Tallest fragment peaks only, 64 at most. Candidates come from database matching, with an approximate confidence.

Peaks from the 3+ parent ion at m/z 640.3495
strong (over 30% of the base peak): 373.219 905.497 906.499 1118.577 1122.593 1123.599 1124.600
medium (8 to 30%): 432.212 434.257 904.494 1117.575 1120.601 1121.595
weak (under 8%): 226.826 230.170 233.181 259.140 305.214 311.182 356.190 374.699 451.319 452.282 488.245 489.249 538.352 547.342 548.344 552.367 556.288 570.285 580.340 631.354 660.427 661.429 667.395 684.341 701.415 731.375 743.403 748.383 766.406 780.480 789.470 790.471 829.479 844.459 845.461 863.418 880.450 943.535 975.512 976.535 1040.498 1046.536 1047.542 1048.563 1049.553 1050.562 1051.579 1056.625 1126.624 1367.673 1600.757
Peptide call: [TMTpro]-RDGDDIYLDTK[TMTpro]
Chance of being right: 90%
Modified residues: a TMTpro tag on the N-terminus and a TMTpro tag on K11
Cleavages seen: 7 of 10
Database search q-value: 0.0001
From protein: DUF366 domain-containing protein (Bd2230, Q6MKZ6)
Taxon: Bdellovibrio bacteriovorus
Residues whose order the peaks leave open: R1-D4
Peak annotations: {"whole tag": 305.21, "b4++": 374.70, "b5++": 432.21, "y1": 451.32, "a2": 548.34, "y2": 552.37, "b7++": 570.29, "y3": 667.40, "b9++": 684.34, "b4": 748.38, "y4": 780.48, "b5": 863.42, "y5": 943.54, "y6": 1056.63, "b9": 1367.67}
Another precursor seems to contribute: [TMTpro]-ELLEDPTR, charge 2, m/z 638.86; its peaks: y3 373.22, y4 488.25, b2 547.34, b3 660.43, b4 789.47, b5 904.49

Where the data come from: Sample origin: Bdellovibrio bacteriovorus HD100. The proteins had been digested by trypsin. The spectra were recorded on Orbitrap Fusion Lumos.